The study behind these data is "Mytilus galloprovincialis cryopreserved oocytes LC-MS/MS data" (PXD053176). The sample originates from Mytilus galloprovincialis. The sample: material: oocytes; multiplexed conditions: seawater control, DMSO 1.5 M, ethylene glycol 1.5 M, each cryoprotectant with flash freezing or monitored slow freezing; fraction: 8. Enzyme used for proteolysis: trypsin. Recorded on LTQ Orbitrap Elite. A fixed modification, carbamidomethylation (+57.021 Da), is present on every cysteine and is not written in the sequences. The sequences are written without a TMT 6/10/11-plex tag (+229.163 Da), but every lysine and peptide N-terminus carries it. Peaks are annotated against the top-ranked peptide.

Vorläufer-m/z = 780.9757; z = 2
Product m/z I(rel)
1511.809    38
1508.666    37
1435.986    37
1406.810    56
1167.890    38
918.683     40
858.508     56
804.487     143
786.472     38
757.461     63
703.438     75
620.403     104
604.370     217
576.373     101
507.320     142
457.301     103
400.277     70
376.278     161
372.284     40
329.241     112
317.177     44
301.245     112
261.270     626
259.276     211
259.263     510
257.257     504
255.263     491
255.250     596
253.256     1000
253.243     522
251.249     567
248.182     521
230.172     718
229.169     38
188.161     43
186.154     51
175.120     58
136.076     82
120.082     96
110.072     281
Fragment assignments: 110.07 -> Imm-H | 120.08 -> Imm-F | 230.17 -> tag ion | 301.25 -> a1 | 329.24 -> b1 | 372.28 -> a2 | 376.28 -> y1 | 400.28 -> b2 | 457.30 -> b3 | 507.32 -> y2 | 576.37 -> a4 | 604.37 -> b4 | 620.40 -> y3 | 703.44 -> b5 | 757.46 -> y4 | 786.47 -> b6-H2O | 804.49 -> b6 | 858.51 -> y5
Peptide call: VAGFVTHLMK
Confidence: secure
PTMs: only the fixed ones | Molecular formula: C67[13C]8H123N15[15N]2O16S | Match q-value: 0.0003 | Taxon: Mytilus galloprovincialis | Measured neutral mass: 1559.937 Da | Order not fixed by the main ion series: none